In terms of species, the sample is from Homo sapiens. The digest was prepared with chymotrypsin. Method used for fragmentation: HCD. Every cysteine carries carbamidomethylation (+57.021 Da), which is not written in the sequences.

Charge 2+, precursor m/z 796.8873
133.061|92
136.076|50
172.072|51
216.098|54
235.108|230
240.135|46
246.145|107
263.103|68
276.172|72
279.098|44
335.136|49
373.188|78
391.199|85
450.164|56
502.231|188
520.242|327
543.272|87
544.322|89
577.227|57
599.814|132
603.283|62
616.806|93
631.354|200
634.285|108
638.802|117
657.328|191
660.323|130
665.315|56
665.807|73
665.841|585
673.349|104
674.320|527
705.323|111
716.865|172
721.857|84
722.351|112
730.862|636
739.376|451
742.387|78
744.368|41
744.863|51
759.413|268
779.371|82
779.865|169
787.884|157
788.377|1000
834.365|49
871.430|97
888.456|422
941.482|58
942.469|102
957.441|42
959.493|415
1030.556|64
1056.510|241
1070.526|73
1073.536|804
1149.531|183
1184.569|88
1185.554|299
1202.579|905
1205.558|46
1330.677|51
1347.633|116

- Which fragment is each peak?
  133.061 is y1, 246.145 is y2, 544.322 is y5, 631.354 is y6, 759.413 is y7, 888.456 is y8, 959.493 is y9, 1073.536 is y10, 1202.579 is y11, 1330.677 is y12, 665.841 is y12²⁺, 739.376 is y13²⁺, 263.103 is b2, 391.199 is b3, 520.242 is b4, 634.285 is b5, 705.323 is b6, 834.365 is b7, 1205.558 is b10, 603.283 is b10²⁺, 638.802 is b11²⁺, 1347.633 is b12, 674.320 is b12²⁺, 730.862 is b13²⁺, 742.387 is y7-NH3, 871.430 is y8-NH3, 941.482 is y9-H2O, 942.469 is y9-NH3, 1056.510 is y10-NH3, 1184.569 is y11-H2O, 1185.554 is y11-NH3, 657.328 is y12-NH3²⁺, 373.188 is b3-H2O, 502.231 is b4-H2O, 665.315 is b12-H2O²⁺, 665.807 is b12-NH3²⁺, 721.857 is b13-H2O²⁺, 722.351 is b13-NH3²⁺, 235.108 is a2, 787.884 is precursor-H2O²⁺, 788.377 is precursor-NH3²⁺, 216.098 is int(QS), 276.172 is int(FK)

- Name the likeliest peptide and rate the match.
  {"DFKENAEQSRAAIN": "secure"}

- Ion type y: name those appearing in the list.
  y1, y2, y5, y6, y7, y8, y9, y10, y11, y12 and y13.

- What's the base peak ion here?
  At m/z 788.377: precursor-NH3²⁺, corresponding to the whole peptide after loss of ammonia.

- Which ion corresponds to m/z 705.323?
  m/z 705.323 is b6: the first 6 residues (DFKENA), charge 1+.

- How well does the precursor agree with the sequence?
  Theory gives m/z 796.8868; the error is then +0.6 ppm.